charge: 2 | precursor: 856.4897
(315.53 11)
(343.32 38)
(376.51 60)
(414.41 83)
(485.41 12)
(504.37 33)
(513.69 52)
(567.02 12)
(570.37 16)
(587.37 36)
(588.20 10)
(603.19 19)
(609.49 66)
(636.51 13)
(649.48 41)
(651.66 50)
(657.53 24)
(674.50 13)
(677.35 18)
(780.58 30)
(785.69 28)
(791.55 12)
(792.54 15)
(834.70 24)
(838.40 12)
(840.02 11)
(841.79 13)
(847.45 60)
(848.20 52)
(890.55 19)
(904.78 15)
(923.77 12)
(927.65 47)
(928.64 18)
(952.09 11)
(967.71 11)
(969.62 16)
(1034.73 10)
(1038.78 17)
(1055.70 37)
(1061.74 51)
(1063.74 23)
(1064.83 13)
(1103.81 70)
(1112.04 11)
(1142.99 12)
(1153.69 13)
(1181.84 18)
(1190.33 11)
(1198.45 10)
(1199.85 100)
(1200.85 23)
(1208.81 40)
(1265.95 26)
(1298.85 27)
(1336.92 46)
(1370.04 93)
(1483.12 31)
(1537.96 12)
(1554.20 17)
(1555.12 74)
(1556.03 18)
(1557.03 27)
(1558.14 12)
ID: [+229.1629]-LAVGSQFEFGAK[+229.1629] (0.99)
PTMs: a TMT 6/10/11-plex tag on the N-terminus and a TMT 6/10/11-plex tag on K12
Formula: C74[13C]8H128N16[15N]2O21
Intensity explained: 57%
Bond coverage: 11 of 11
Taxon: Mus musculus
Observed mass: 1710.965 Da
Stretches of unproven order: none
Matched peaks:
mz,ion
376.51,y1 +K[+229.1629]
504.37,y3 +GA
651.66,y4 +F
780.58,y5 +E
927.65,y6 +F
1055.70,y7 +Q
1142.99,y8 +S
1199.85,y9 +G
1298.85,y10 +V
1370.04,y11 +A
343.32,b1 +[+229.1629]-L
414.41,b2 +A
513.69,b3 +V
570.37,b4 +G
657.53,b5 +S
785.69,b6 +Q
1061.74,b8 +FE
1208.81,b9 +F
1265.95,b10 +G
1336.92,b11 +A
1038.78,y7-NH3
1181.84,y9-H2O
315.53,a1
485.41,a3
847.45,parent-H2O²⁺
928.64,y6 M+1
1200.85,y9 M+1

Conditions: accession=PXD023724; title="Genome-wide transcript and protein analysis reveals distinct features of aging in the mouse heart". The sample was prepared from Mus musculus. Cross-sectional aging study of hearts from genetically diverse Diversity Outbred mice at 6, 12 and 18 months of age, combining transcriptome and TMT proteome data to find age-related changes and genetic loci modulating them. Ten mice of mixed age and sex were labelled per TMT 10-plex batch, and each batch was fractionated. Conditions of this sample: strain: Diversity Outbred; material: heart; mixed in run: 10 mice of ages 6, 12 and 18 months, both sexes. Proteolytic enzyme: trypsin. Spectra were recorded on Orbitrap Fusion using CID fragmentation. Fragment m/z values are accurate only to about 0.5.